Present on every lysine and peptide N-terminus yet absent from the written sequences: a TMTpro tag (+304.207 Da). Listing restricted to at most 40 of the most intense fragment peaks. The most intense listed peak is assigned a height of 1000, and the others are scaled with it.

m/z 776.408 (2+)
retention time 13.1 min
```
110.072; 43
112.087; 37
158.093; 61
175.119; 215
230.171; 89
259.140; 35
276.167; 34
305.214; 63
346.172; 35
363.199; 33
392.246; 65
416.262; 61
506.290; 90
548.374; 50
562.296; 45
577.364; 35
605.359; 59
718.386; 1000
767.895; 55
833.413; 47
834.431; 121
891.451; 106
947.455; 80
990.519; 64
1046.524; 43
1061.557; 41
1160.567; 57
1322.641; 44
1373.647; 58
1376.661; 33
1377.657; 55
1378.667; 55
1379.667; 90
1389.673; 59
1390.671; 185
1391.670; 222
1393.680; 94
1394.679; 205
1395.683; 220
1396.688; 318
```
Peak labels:
- y1+, 175.119
- y2+, 276.167
- y3+, 363.199
- y5+, 562.296
- y7+, 718.386
- y8+, 833.413
- y9+, 947.455
- y10+, 1046.524
- y11+, 1160.567
- b1+, 392.246
- b2+, 506.290
- b3+, 605.359
- b5+, 834.431
- b6+, 891.451
- b7+, 990.519
- b8+, 1061.557
- y1-NH3+, 158.093
- y2-NH3+, 259.140
- y3-NH3+, 346.172
- a3+, 577.364
- parent-NH3++, 767.895
- imm(R-NH3), 112.087
- tag ion, 305.214
Candidate: SNVNDGVAQSTR (confident, 99%)
Molecular formula: C56[13C]7H107N19[15N]2O24
Bond coverage: 11 of 11
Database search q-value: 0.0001
Organism: Mus musculus
Order not shown by the fragments: none

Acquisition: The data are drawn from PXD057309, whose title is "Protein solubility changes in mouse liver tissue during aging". Origin (species): Mus musculus. Sample details: run type: fraction series; material: liver; fraction: 15. Enzyme used for proteolysis: trypsin. Instrument used: Orbitrap Exploris 480. Fragmentation used: HCD.